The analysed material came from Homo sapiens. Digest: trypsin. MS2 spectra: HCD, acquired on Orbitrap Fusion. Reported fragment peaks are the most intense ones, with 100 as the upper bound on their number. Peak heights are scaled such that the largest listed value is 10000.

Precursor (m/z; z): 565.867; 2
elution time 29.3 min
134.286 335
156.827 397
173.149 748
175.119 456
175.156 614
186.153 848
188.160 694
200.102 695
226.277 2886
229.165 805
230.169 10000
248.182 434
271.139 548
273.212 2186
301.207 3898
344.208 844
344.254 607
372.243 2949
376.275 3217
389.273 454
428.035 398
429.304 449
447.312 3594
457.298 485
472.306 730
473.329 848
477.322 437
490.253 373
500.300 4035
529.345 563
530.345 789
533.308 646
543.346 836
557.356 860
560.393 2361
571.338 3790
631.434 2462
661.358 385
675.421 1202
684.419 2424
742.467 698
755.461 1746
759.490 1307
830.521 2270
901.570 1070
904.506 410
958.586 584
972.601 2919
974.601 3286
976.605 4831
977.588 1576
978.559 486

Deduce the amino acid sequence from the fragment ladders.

Charge 2+ and m/z 565.867 put the neutral mass of the precursor at 1129.719 Da.

The y series goes from the C-terminus, and its starting value is water plus a proton (19.018):
y1 376.275: +357.257 = K(+229.16)
y2 447.312: +71.037 = A
y3 560.393: +113.081 = L/I
y4 631.434: +71.041 = A
y5 759.490: +128.056 = Q
y6 830.521: +71.031 = A
Subtract the last y ion from the whole peptide (MH+): 300.21 = A with the terminal +229.16

The b-ion series, read from the N-terminus, with a start of 1.007 (one proton):
b1 301.207: +300.200 = A with the terminal +229.16
b2 372.243: +71.036 = A
b3 500.300: +128.057 = Q
b4 571.338: +71.038 = A
b5 684.419: +113.081 = L/I
b6 755.461: +71.042 = A
Last b -> MH+ - H2O (whole peptide): 357.26 = K(+229.16)

Peptide match (tmt)-AAQALAK(tmt); calc. mass 1129.722 Da. The steps do not tell L from I, so the letters chosen there are not shown by the ladders.

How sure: 99%
Annotation:
- 376.28: y1
- 447.31: y2
- 560.39: y3
- 631.43: y4
- 759.49: y5
- 830.52: y6
- 301.21: b1
- 372.24: b2
- 500.30: b3
- 571.34: b4
- 684.42: b5
- 755.46: b6
- 429.30: y2-H2O
- 742.47: y5-NH3
- 273.21: a1
- 344.25: a2
- 472.31: a3
- 543.35: a4
- 557.36: precursor-NH3++
- 200.10: internal AQ
- 271.14: internal AQA
- 230.17: whole tag